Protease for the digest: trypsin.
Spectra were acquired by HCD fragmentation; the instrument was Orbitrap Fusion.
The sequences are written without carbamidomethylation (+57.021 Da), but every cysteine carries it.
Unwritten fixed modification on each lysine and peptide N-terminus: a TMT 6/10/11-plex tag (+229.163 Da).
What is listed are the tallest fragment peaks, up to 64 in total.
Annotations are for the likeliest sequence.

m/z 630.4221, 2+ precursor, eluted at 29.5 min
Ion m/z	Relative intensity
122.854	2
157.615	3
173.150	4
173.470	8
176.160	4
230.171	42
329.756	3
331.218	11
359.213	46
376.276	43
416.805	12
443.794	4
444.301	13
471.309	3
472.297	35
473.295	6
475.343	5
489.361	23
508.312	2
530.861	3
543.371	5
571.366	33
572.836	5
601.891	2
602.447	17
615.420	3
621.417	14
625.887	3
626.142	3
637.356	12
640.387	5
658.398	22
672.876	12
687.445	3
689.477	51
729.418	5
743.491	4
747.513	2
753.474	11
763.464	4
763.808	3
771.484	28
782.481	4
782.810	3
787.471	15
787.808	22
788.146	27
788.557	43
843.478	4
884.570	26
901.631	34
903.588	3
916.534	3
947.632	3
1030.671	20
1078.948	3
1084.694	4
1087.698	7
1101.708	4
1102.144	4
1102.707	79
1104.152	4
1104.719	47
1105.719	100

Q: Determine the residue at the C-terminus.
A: K = lysine.

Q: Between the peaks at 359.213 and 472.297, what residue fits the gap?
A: The peaks are 113.084 apart, matching leucine or isoleucine (L/I) with residue mass 113.084.

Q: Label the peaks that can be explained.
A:
- 689.477: y4
- 359.213: b1
- 376.276: y1
- 230.171: tag ion
- 472.297: b2
- 901.631: y6
- 571.366: b3
- 771.484: b5
- 884.570: b6
- 489.361: y2
- 658.398: b4
- 602.447: y3
- 621.417: p-H2O²⁺
- 444.301: a2
- 753.474: b5-H2O
- 331.218: a1
- 640.387: b4-H2O
- 543.371: a3
- 743.491: a5

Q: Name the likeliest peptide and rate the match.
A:
1) EIVSLLK: 0.99

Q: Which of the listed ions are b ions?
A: b1, b2, b3, b4, b5 and b6.